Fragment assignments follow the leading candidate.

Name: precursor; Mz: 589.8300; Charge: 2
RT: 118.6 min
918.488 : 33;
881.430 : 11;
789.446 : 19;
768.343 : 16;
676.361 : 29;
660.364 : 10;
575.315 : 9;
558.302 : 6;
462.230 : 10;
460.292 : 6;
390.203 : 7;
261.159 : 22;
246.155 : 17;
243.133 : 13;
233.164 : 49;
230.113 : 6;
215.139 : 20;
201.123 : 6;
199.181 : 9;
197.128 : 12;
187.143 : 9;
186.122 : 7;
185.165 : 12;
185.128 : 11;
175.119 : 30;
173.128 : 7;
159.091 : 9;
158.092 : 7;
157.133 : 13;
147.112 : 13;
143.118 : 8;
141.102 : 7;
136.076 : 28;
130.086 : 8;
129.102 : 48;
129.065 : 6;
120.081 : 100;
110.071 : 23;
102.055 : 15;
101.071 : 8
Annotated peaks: imm E at 102.055 | imm F at 120.081 | y1-NH3 at 158.092 | internal-IS-CO at 173.128 | y1 at 175.119 | internal-IT-CO at 187.143 | internal-IT-H2O at 197.128 | internal-IS at 201.123 | internal-IT at 215.139 | a2 at 233.164 | internal-LE at 243.133 | y2 at 246.155 | b2 at 261.159 | b3 at 390.203 | y4 at 462.230 | y5 at 575.315 | y6 at 676.361 | y7 at 789.446 | y8 at 918.488
Matches: {"FLEITISEAR": "strong, 90%"}
PTMs: none
Molecular formula: C53H87N13O17
Precursor mass error: +9.5 ppm
Bonds covered: 7 of 9
Species: Homo sapiens
Observed mass: 1177.645 Da
Residues the ladder does not order: F1-L2, S7-E8

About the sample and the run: Species of origin: Homo sapiens. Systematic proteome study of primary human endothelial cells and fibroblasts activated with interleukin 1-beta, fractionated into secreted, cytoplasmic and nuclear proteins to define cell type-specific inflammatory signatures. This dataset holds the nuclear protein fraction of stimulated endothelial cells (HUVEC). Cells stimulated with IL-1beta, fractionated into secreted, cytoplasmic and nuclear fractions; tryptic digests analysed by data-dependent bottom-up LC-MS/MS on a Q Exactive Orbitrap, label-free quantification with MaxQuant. Sample conditions: strain: HUVEC (primary human umbilical vein endothelial cells); material: endothelial cells; treatment: interleukin 1-beta; extract: nuclear protein fraction; method: label-free DDA, Q Exactive. Proteolysis was carried out with trypsin. Dissociation method: HCD.